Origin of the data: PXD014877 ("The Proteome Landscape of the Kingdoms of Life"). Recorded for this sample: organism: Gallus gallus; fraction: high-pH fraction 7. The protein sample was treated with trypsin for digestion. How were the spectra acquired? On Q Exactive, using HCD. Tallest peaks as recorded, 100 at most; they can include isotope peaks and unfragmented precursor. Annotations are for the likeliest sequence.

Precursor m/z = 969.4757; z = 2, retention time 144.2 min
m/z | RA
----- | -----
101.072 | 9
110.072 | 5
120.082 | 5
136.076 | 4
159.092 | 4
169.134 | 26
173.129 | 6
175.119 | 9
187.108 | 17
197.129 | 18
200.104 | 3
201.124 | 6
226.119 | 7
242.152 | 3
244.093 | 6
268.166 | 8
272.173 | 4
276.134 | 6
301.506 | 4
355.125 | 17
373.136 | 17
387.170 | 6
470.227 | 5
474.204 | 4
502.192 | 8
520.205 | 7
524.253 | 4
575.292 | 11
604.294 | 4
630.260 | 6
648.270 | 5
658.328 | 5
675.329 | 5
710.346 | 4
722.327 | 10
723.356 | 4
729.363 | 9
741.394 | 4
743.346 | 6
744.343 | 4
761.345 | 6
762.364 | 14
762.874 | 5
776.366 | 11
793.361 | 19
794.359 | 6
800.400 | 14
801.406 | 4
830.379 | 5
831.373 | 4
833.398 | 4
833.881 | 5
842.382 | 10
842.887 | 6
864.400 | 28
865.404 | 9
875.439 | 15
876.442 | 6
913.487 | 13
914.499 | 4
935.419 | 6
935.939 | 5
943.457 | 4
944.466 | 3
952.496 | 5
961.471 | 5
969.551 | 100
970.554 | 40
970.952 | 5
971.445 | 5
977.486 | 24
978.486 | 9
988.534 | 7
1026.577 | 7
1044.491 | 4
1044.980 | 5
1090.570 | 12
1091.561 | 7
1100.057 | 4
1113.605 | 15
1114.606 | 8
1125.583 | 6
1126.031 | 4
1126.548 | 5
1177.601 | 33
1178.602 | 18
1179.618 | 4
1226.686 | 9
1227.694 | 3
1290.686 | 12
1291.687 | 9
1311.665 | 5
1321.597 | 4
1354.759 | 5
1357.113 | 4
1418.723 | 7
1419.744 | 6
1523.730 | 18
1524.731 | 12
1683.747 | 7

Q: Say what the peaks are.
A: 101.072 (immonium Q), 120.082 (immonium F), 175.119 (y1+), 355.125 (b3-H2O+), 373.136 (b3+), 502.192 (b4-H2O+), 520.205 (b4+), 575.292 (y5+), 648.270 (b5+), 658.328 (y6-CH4SO+), 722.327 (y6+), 729.363 (y7-CH4SO+), 761.345 (b6+), 793.361 (y7+), 794.359 (y7+ isotope), 800.400 (y8-CH4SO+), 801.406 (y8-CH4SO+ isotope), 864.400 (y8+), 865.404 (y8+ isotope), 913.487 (y9-CH4SO+), 914.499 (y9-CH4SO+ isotope), 943.457 (b8-H2O+), 944.466 (b8-H2O+ isotope), 961.471 (b8+), 977.486 (y9+), 978.486 (y9+ isotope), 1026.577 (y10-CH4SO+), 1090.570 (y10+), 1113.605 (y11-CH4SO+), 1114.606 (y11-CH4SO+ isotope), 1177.601 (y11+), 1178.602 (y11+ isotope), 1226.686 (y12-CH4SO+), 1227.694 (y12-CH4SO+ isotope), 1290.686 (y12+), 1291.687 (y12+ isotope)

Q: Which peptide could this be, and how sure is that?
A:
- EDQFQLSLLAAM[+15.9949]GNTQR, 99%

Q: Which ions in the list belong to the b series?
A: b3, b4, b5, b6 and b8.